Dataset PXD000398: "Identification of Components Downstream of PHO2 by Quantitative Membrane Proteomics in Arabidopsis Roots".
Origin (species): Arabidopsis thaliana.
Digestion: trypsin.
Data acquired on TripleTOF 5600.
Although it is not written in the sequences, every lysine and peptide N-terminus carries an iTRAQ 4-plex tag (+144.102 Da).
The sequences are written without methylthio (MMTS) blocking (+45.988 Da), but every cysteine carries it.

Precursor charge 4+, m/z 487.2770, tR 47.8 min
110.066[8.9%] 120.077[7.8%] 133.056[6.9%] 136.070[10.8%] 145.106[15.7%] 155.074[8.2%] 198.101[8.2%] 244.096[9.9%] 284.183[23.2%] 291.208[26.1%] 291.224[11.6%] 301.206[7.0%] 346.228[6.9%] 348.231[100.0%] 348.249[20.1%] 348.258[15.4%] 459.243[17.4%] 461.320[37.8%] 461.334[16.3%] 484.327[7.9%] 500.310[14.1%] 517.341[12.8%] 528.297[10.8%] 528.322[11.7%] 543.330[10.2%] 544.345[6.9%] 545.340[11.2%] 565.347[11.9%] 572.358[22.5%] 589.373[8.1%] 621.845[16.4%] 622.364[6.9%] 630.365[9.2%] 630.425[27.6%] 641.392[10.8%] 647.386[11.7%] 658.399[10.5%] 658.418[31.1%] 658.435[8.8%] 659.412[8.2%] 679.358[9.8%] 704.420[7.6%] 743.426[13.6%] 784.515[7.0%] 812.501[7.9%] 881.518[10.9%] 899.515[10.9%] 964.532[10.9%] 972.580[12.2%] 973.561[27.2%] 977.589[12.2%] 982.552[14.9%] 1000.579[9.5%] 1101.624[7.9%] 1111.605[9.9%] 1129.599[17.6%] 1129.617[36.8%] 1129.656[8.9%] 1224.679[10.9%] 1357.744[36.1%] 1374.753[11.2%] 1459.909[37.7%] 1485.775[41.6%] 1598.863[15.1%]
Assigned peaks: b1 = 301.206, y2 = 348.231, y3 = 461.320, a3 = 517.341, b3-NH3 = 528.297, b3 = 545.340, y4-NH3 = 572.358, y4 = 589.373, b10^2 = 621.845, b4-NH3 = 641.392, b4 = 658.418, b11^2 = 679.358, b6 = 812.501, b7-H2O = 881.518, b7 = 899.515, b8-H2O = 982.552, b8 = 1000.579, b9-H2O = 1111.605, b9 = 1129.617, b10-H2O = 1224.679, b11 = 1357.744, b12 = 1485.775, b13 = 1598.863
Proposed sequence: RPFLPGSTEIDQLGK
Confidence in the match: 99%
Elemental formula: C82[13C]6H144N22[15N]2O25
Calculated mass: 1945.0876 Da
Precursor error: -4.5 ppm
Explained intensity: 48%
Bond coverage: 11 of 14
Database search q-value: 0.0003
Precursor neutral mass: 1945.079 Da
Order not shown by the fragments: P2-F3, P5-G6, G14-K15